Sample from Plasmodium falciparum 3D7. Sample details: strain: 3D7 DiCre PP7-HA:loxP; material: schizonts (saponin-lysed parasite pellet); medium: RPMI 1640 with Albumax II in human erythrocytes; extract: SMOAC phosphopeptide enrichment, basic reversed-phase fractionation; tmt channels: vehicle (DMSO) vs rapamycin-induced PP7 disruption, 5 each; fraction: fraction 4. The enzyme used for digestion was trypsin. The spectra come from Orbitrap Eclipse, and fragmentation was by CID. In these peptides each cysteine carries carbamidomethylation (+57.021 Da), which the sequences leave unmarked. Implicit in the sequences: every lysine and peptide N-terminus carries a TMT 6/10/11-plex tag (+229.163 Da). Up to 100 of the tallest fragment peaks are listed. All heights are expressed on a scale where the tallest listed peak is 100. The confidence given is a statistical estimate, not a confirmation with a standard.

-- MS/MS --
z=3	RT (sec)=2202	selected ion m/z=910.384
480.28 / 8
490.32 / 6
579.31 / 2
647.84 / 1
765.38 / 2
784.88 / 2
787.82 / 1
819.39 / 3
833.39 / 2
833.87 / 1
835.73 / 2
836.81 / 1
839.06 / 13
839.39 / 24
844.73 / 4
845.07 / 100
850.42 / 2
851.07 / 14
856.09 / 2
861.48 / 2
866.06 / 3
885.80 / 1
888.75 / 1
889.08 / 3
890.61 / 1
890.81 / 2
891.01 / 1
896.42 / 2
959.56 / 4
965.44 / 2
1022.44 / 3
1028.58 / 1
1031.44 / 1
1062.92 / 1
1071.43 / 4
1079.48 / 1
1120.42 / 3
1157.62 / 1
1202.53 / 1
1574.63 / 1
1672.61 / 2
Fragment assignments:
y2: 490.32
y4: 765.38
y5: 896.42
y11^2: 885.80
b4: 959.56
b4^2: 480.28
b9^2: 833.87
b13^2: 1120.42
y6-H3PO4: 965.44
y7-H3PO4: 1079.48
y11-H3PO4: 1672.61
y11-H3PO4^2: 836.81
b5-H3PO4: 1028.58
b6-H3PO4: 1157.62
b6-H3PO4^2: 579.31
b7-H3PO4^2: 647.84
b9-H3PO4^2: 784.88
b13-H3PO4^2: 1071.43
Likeliest peptide: QKEDS(ph)EHCNS(ph)MCDNK, 99%
Formula: C94[13C]12H174N27[15N]3O43P2S3; Share of listed intensity explained: 19%; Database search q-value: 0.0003; Protein: Protein phosphatase PPM12, putative (PF3D7_0704800, Q8IC22); Organism: Plasmodium falciparum; Precursor neutral mass: 2728.130 Da